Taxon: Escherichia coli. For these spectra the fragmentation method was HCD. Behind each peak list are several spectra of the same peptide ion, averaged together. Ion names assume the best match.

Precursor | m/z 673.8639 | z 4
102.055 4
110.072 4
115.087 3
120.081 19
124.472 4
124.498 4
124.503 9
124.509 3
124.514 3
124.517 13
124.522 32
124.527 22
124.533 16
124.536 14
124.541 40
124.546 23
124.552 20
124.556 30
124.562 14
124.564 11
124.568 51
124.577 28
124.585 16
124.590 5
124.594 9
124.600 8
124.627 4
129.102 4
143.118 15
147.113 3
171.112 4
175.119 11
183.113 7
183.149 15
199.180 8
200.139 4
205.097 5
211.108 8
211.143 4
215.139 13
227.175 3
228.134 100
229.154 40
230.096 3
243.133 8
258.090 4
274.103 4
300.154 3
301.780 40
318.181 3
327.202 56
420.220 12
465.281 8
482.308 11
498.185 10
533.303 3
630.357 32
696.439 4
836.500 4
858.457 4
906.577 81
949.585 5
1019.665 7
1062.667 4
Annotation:
ion	m/z
imm(E)	102.055
a2	143.118
b2	171.112
y1	175.119
y4	420.220
y5	533.303
y6	630.357
b8	836.500
y8	858.457
b9	949.585
b10	1062.667
Peptide candidates:
  GIAIRPEVLLLDEPC[+57.0215]SALDPISTGR, probability 90%
Mods: carbamidomethylation on C15
Calculated mass: 2691.4266 Da
Matched intensity: 10%
Bond coverage: 9 of 24
From protein: Phosphate import ATP-binding protein PstB (pstB, P0AAH0)
Protein positions: 167-191
Order not shown by the fragments: G1-I2, A3-V8, L11-A17, L18-D19, S22-G24